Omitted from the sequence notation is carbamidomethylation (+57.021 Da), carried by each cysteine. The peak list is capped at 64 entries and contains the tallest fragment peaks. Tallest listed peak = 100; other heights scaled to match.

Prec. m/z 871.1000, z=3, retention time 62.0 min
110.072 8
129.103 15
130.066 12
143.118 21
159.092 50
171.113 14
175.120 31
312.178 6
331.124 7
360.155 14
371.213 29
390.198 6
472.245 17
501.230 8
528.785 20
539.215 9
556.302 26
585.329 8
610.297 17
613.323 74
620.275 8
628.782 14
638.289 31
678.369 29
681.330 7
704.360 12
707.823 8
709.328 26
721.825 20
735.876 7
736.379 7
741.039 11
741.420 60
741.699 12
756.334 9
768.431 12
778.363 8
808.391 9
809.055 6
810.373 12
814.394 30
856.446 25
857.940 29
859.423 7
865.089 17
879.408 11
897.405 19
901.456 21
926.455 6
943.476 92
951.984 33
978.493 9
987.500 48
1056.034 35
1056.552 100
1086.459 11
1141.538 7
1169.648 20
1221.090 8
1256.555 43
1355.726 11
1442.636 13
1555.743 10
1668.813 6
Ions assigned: y1 175.12, y2 312.18, y4 556.30, y5 613.32, y6 741.42, y6²⁺ 371.21, y7 856.45, y8 943.48, y8²⁺ 472.25, y9 1056.55, y9²⁺ 528.79, y10 1169.65, y10²⁺ 585.33, y11 1355.73, y11²⁺ 678.37, y12²⁺ 735.88, y14²⁺ 857.94, y15²⁺ 901.46, y16²⁺ 951.98, y17²⁺ 987.50, y18²⁺ 1056.03, y21²⁺ 1221.09, y21³⁺ 814.39, b2 171.11, b5 501.23, b6 638.29, b7 709.33, b8 810.37, b9 897.41, b11 1141.54, b12 1256.56, b12²⁺ 628.78, b13 1442.64, b13²⁺ 721.83, b14 1555.74, b14²⁺ 778.36, b15 1668.81, y8-NH3 926.46, y17-H2O²⁺ 978.49, b6-H2O 620.28, b9-H2O 879.41, a2 143.12, a6 610.30, a7 681.33, prec-H2O³⁺ 865.09, SDQ internal 331.12, PFD internal 360.16, immonium H 110.07, immonium W 159.09, y12²⁺ 13C 736.38
Suggested sequence: AVSDQHATSPFDWLLSDKGPFHR [near certain]
Molecular formula: C118H171N33O35 | Error: +6.4 ppm | Bond coverage: 17 of 22 | Protein match: BMP/retinoic acid-inducible neural-specific protein 3 (BRINP3, Q76B58) | Position in protein: 34-56 | Protein's organism: Homo sapiens | Measured neutral mass: 2610.278 Da | Order taken from the database: A1-V2, S3-Q5, P10-F11, P20-F21

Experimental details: The material is from Homo sapiens. Method used for fragmentation: HCD.